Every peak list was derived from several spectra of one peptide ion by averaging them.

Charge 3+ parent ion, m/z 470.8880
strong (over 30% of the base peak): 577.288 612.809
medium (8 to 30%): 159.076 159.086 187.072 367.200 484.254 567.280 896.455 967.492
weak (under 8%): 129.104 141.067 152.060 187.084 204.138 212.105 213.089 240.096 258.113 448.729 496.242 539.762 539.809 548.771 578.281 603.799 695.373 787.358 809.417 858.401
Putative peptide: DAAGEASNKAEYGK (firm)
Modifications: none; Formula: C58H91N17O24; Calculated monoisotopic mass: 1409.6423 Da; Share of listed intensity explained: 89%; Backbone bonds with an ion: 11 of 13
Ion assignments: y12++ (612.809), y11++ (577.288), b2+ (187.072), y8+ (896.455), a2+ (159.076), y9++ (484.254), y9+ (967.492), y3+ (367.200), y5+ (567.280), y7+ (809.417), y2+ (204.138), y10++ (548.771), y6+ (695.373), b3+ (258.113), y8++ (448.729), y4+ (496.242), y12-H2O++ (603.799), y10-H2O++ (539.762), y1-H2O+ (129.104), b3-H2O+ (240.096)

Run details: Organism(s): Zea mays. Ions fragmented via CID.